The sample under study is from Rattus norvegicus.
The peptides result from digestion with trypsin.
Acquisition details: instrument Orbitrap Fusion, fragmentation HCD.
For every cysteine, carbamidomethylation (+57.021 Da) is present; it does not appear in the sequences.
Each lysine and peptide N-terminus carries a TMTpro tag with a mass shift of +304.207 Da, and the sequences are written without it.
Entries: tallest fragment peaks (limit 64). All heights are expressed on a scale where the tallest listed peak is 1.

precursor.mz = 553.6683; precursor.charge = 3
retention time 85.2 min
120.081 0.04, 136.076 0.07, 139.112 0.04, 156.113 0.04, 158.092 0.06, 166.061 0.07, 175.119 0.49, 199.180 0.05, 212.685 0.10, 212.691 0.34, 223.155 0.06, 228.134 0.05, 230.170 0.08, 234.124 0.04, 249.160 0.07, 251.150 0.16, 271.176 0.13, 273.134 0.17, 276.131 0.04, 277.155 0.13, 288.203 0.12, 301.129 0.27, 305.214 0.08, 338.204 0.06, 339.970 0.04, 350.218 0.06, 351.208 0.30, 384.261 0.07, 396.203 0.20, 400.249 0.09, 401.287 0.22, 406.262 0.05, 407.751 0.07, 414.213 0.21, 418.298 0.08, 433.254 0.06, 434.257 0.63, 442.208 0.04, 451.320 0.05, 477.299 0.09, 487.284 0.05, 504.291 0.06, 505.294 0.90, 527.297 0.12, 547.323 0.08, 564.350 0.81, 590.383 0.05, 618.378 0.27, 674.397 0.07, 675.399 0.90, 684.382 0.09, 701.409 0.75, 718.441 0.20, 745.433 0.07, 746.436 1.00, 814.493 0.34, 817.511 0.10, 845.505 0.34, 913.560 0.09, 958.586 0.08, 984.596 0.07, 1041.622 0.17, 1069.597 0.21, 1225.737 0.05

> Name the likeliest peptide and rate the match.
1. EAIGAVIHYLLR [0.99]

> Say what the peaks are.
136.08 immonium Y, 158.09 y1-NH3, 175.12 y1, 223.16 internal IH-CO, 228.13 internal GAV, 249.16 internal YL-CO, 251.15 internal IH, 271.18 y2-NH3, 273.13 internal HY-CO, 277.16 internal YL, 288.20 y2, 301.13 internal HY, 305.21 whole tag, 350.22 internal VIH, 351.21 y5++, 384.26 y3-NH3, 401.29 y3, 406.26 a1, 407.75 y6++, 414.21 internal IHY, 434.26 b1, 477.30 a2, 487.28 b2-H2O, 505.29 b2, 527.30 internal IHYL, 547.32 y4-NH3, 564.35 y4, 590.38 a3, 618.38 b3, 675.40 b4, 684.38 y5-NH3, 701.41 y5, 718.44 a5, 746.44 b5, 814.49 y6, 817.51 a6, 845.51 b6, 913.56 y7, 958.59 b7, 984.60 y8, 1041.62 y9, 1225.74 y11

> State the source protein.
Neurochondrin (Ncdn, O35095), residues 370 to 381.

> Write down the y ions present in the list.
y1, y2, y3, y4, y5, y6, y7, y8, y9 and y11.

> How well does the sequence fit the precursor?
Expected m/z 553.6686; deviation -0.6 ppm.

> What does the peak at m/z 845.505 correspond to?
At m/z 845.505 the ion is b6, which denotes the first 6 residues (EAIGAV), charge 1+.